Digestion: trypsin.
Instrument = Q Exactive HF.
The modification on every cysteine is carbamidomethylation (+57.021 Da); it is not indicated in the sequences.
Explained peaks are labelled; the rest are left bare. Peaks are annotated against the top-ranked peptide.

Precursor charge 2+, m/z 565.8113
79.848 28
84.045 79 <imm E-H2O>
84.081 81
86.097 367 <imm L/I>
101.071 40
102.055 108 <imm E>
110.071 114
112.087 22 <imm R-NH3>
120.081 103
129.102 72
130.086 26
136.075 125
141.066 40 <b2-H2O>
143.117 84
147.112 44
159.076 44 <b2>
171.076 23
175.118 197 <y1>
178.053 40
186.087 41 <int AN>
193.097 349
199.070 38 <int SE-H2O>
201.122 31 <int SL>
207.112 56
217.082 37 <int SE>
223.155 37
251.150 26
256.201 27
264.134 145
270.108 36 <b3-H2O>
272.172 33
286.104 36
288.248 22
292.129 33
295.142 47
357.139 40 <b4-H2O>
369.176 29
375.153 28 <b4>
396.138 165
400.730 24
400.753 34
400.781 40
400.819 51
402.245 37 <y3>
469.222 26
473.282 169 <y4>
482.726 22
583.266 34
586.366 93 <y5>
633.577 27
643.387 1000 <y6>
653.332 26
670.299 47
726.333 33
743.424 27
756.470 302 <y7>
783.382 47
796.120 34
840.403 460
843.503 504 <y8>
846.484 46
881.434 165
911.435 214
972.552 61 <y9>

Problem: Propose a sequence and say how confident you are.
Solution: ASESLGLANIR
Probability correct: 0.99